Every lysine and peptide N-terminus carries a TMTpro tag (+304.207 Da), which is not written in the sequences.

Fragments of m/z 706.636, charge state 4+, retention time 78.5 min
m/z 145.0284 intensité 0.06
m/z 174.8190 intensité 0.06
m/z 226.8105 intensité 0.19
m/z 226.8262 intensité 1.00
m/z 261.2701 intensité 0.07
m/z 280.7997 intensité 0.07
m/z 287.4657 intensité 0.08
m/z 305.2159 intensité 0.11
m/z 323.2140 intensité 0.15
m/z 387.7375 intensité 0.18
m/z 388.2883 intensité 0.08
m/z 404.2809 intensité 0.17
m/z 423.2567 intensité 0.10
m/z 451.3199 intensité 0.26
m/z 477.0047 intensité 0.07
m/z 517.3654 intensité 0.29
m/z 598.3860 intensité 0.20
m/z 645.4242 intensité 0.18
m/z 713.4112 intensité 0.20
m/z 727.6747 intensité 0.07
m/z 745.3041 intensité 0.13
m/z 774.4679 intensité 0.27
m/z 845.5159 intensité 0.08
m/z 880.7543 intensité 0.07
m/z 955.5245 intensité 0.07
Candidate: VIQEAM(ox)DAEKEELDFK
Estimated confidence: 0.99
Modifications: oxidation on M6
Bond coverage: 9 of 15
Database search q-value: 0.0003
Species: Bdellovibrio bacteriovorus
Observed mass: 2822.515 Da
Peak annotations:
m/z 305.2159: tag ion
m/z 404.2809: b1
m/z 451.3199: y1
m/z 517.3654: b2
m/z 598.3860: y2
m/z 645.4242: b3
m/z 713.4112: y3
m/z 774.4679: b4
m/z 845.5159: b5
m/z 955.5245: y5

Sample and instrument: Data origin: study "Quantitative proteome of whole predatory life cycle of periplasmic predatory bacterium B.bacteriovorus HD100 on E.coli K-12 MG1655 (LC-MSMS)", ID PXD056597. Material from Bdellovibrio bacteriovorus HD100 was analysed. Sample conditions: strain: HD100 and K-12 MG1655; material: cell pellet; genotype: wild type; medium: Ca/HEPES buffer. The digest was prepared with trypsin. Data acquired on Orbitrap Fusion Lumos.